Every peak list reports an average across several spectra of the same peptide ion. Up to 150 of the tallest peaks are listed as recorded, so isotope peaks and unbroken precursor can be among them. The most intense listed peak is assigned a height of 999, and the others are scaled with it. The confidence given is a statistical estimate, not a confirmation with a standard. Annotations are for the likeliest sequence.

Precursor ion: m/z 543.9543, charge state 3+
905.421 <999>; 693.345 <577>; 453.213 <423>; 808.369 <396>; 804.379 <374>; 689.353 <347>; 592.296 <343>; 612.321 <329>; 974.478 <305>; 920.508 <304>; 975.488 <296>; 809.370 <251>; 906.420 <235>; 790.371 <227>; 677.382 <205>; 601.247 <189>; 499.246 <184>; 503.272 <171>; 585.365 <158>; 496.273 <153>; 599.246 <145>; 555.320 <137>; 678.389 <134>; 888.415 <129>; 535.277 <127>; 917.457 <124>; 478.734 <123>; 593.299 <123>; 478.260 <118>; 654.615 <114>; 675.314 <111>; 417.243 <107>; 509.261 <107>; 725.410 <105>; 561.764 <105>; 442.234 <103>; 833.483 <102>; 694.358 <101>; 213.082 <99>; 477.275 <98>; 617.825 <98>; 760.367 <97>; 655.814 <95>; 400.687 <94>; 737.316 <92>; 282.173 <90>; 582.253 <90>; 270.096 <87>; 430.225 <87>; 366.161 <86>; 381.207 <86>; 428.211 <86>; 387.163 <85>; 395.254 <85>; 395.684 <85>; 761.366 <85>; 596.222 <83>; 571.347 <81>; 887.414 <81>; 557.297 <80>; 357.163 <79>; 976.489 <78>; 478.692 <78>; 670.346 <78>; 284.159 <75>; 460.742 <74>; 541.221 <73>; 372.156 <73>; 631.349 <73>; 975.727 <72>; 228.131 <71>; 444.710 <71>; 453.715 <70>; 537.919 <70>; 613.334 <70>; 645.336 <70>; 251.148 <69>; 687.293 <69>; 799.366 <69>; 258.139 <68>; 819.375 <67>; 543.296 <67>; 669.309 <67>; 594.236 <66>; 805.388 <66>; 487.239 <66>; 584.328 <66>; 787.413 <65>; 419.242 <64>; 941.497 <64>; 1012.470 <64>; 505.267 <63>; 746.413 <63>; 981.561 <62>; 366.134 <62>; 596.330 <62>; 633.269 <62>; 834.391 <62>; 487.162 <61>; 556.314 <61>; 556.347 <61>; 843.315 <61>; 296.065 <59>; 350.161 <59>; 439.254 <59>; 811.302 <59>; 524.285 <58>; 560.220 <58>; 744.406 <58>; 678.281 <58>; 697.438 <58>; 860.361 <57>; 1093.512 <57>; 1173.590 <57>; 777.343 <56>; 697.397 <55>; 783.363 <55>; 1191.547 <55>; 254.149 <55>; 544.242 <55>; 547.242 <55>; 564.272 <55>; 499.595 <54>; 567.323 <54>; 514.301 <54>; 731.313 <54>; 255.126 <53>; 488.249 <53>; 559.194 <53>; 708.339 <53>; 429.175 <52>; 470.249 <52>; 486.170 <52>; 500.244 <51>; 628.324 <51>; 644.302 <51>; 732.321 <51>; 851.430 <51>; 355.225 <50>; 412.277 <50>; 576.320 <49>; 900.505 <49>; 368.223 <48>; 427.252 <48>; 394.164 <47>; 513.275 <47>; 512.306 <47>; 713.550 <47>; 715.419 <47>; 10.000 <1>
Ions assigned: y3+ +SFK at 381.21, y4+ +P at 478.26, y5+ +G at 535.28, y6+ +G at 592.30, y7+ +T at 693.35, y8+ +D at 808.37, y9+ +P at 905.42, y9++ at 453.21, b7+ at 612.32, b8+ +L at 725.41, y8-H2O+ at 790.37, y8-H2O++ at 395.68, y9-H2O+ at 887.41, a7+ at 584.33, y9++ iso1 at 453.72, y6+ iso1 at 593.30, b7+ iso1 at 613.33, y7+ iso1 at 694.36, y8+ iso1 at 809.37, y9+ iso1 at 906.42
Best match: LAAAIDGLPDTGGPSFK [near certain, 99%]
Monoisotopic mass: 1628.8410 Da | Cleavages seen: 8 of 16 | Stretches of unproven order: L1-G7, S15-K17

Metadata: Derived from Zea mays. Fragmentation | CID.